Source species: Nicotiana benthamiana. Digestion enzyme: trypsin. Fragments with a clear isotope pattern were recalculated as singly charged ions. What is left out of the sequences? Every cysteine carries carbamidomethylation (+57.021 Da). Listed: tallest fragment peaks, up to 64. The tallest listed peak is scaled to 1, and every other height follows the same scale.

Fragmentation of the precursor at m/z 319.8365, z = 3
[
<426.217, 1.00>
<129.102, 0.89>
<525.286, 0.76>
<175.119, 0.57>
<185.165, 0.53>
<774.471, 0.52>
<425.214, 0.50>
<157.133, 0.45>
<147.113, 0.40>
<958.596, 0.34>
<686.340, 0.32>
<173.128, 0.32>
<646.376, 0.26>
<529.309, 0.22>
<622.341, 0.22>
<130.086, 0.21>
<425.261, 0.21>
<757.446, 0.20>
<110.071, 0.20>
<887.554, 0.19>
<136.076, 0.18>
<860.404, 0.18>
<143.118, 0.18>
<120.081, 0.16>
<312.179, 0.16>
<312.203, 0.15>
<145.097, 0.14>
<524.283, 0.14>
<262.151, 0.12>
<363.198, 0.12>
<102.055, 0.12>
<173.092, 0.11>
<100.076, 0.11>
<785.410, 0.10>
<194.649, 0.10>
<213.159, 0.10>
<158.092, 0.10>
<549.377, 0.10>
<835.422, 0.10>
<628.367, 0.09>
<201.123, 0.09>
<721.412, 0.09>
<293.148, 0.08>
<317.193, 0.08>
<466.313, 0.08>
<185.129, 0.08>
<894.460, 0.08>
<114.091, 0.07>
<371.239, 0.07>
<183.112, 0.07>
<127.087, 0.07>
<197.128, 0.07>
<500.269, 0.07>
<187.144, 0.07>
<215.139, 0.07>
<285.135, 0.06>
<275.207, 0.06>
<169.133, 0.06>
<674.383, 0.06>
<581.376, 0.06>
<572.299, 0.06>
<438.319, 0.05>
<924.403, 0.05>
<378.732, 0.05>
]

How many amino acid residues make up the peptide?
Number of residues: 8.

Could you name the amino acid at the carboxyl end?
Arginine (R)

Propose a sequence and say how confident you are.
ATVNM[Oxidation]LHR
Estimated confidence: firm, 99%

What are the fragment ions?
110.07 (immonium H) | 145.10 (a2) | 158.09 (y1-17) | 173.09 (b2) | 175.12 (y1) | 312.18 (y2) | 425.26 (y3) | 572.30 (y4) | 622.34 (y5-64) | 686.34 (y5) | 721.41 (y6-64) | 785.41 (y6)

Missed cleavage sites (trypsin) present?
There are none.